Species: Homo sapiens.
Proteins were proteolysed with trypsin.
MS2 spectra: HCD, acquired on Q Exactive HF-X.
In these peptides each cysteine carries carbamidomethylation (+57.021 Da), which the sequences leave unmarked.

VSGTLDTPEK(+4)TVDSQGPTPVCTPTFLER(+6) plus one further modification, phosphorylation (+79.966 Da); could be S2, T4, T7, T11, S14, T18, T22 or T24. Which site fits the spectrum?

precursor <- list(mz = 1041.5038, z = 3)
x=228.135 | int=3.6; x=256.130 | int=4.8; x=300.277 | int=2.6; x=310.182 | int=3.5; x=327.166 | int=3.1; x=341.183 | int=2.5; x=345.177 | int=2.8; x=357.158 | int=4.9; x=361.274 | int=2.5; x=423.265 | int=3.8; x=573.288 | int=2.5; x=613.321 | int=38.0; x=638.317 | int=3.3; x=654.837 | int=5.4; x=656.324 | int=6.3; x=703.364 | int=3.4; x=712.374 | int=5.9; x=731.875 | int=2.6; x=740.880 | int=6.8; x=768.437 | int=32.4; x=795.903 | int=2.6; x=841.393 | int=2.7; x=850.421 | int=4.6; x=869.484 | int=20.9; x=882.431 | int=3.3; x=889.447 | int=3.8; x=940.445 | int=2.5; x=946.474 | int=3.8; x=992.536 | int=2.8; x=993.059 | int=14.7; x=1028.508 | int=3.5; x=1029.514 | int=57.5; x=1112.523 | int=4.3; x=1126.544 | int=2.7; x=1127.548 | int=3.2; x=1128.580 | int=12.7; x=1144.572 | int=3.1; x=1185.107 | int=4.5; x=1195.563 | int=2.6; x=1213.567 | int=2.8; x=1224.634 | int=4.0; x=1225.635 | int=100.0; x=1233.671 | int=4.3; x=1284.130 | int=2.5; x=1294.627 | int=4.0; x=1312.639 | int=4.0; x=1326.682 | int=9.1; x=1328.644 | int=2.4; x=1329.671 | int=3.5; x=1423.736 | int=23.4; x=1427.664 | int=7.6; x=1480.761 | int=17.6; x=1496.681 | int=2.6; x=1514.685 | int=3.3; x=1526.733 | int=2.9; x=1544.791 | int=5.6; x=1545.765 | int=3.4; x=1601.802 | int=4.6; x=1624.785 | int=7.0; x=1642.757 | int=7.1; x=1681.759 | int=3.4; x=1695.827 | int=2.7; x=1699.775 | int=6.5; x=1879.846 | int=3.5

So it is T7: VSGTLDT(ph)PEK(+4)TVDSQGPTPVCTPTFLER(+6). T7 fits b4+ at 345.177 and b6+ at 573.288; the alternative, T4, fails to. b10+ at 1112.523 and y21++ at 1185.107 will fit T7 but will not fit T11. T7 fits b4+ at 345.177 and b6+ at 573.288; the alternative, S2, fails to.

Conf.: confident, 99%
Explained peaks:
310.18 y2+
423.27 y3+
768.44 y6+
869.48 y7+
1029.51 y8+
1128.58 y9+
1225.64 y10+
613.32 y10++
1326.68 y11+
1423.74 y12+
712.37 y12++
1480.76 y13+
740.88 y13++
1185.11 y21++
345.18 b4+
573.29 b6+
1112.52 b10+
1213.57 b11+
1312.64 b12+
1427.66 b13+
1514.69 b14+
1642.76 b15+
1699.78 b16+
654.84 y11-H2O++
703.36 y12-H2O++
731.88 y13-H2O++
795.90 y14-H2O++
946.47 y17-H2O++
1284.13 y23-H3PO4++
327.17 b4-H2O+
656.32 b7-H3PO4+
1195.56 b11-H2O+
1294.63 b12-H2O+
1496.68 b14-H2O+
1601.80 b16-H3PO4+
1681.76 b16-H2O+
841.39 b16-H2O++
940.45 b18-H2O++
256.13 int. GPT
357.16 int. PVC